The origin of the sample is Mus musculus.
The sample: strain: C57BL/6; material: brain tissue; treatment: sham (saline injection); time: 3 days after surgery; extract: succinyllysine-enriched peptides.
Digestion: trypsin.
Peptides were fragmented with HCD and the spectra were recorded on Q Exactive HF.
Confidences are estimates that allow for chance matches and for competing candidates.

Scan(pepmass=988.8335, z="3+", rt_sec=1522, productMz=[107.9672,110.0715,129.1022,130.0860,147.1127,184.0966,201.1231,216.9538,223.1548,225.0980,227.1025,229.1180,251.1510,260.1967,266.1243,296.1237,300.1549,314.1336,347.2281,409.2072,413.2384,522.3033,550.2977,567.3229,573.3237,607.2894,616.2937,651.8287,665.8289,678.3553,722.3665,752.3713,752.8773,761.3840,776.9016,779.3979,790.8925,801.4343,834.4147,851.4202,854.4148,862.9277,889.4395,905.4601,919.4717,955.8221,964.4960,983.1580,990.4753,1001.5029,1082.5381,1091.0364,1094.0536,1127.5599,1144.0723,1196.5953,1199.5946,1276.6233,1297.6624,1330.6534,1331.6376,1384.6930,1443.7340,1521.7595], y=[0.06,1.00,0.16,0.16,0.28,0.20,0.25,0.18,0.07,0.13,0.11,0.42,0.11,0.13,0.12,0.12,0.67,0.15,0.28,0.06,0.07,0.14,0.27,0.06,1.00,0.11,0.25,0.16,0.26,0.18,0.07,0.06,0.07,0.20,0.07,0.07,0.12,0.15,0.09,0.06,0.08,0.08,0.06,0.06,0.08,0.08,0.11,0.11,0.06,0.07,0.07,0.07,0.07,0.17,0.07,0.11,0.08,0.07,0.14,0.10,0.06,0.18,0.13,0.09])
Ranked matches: {"DLALHQTGHNSGVIHSGIYYK[+100.0160]PESLK": "99%"}
Modified residues: succinylation on K21; Formula: C132H202N36O42; Calculated mass: 2963.4777 Da; Mass error: +0.3 ppm; Intensity explained: 87%; Bond coverage: 19 of 25; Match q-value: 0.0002; Protein match: L-2-hydroxyglutarate dehydrogenase, mitochondrial (L2hgdh, Q91YP0); Neutral mass: 2963.479 Da
Peak identities: y5+ (573.3237), immonium H (110.0715), b3+ (300.1549), b2+ (229.1180), y1+ (147.1127), y3+ (347.2281), b5+ (550.2977), b13++ (665.8289), a2+ (201.1231), b12++ (616.2937), y12++ (761.3840), y11+ (1384.6930), b6+ (678.3553), y8+ (1127.5599), y1-H2O+ (129.1022), y1-NH3+ (130.0860), int. PES (314.1336), y6+ (801.4343), a5+ (522.3033), y10+ (1297.6624), b14+ (1443.7340), y2+ (260.1967), int. HS (225.0980), b15++ (790.8925), int. PES-H2O (296.1237), int. HQ (266.1243), int. LH (251.1510), b21++ (1196.5953), b12-H2O++ (607.2894), int. PE (227.1025), y7+ (964.4960), precursor-NH3+++ (983.1580), b13+ (1330.6534), y12+ (1521.7595), b16++ (834.4147), b18++ (919.4717), b17++ (862.9277), b17-NH3++ (854.4148), y21-NH3++ (1199.5946), int. LH-CO (223.1548), b14++ (722.3665), y20++ (1144.0723), b20++ (1082.5381), y22++ (1276.6233), b7+ (779.3979), b4+ (413.2384), y12-NH3++ (752.8773), y12-H2O++ (752.3713)